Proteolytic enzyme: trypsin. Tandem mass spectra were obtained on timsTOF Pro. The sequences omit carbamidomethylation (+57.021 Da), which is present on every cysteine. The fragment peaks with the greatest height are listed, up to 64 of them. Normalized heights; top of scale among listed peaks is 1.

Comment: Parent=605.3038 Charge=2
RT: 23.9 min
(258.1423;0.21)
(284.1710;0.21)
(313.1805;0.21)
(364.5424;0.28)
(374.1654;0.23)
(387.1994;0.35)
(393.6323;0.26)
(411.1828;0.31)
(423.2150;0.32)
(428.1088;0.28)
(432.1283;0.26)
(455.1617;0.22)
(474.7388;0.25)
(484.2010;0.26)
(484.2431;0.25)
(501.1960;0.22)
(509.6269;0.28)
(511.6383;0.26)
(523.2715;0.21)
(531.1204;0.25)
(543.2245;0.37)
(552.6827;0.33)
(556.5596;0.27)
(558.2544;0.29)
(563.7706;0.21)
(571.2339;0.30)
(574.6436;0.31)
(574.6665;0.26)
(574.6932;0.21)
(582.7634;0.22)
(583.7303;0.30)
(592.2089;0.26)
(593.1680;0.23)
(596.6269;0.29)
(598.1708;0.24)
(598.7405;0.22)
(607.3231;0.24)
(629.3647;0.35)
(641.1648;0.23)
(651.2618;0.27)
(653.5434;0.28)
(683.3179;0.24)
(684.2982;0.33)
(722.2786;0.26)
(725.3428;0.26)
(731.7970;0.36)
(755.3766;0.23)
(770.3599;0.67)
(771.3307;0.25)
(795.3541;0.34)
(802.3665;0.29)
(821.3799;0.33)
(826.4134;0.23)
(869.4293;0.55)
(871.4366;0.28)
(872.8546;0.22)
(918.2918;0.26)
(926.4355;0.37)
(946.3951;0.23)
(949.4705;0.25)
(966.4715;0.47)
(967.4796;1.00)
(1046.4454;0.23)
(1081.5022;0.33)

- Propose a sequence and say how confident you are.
  KDPVEDELHK [98%]

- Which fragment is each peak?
  284.1710 -> y2 +HK, 770.3599 -> y6, 869.4293 -> y7 +V, 966.4715 -> y8 +P, 1081.5022 -> y9 +D, 926.4355 -> b8, 474.7388 -> y8-H2O 2+, 423.2150 -> b4-NH3, 795.3541 -> b7-H2O, 313.1805 -> a3

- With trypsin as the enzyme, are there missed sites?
  1; cleavage was missed after K1.

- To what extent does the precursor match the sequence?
  The calculated m/z comes out at 605.3091, for an error of -8.8 ppm.

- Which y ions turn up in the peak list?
  y2, y6, y7, y8 and y9.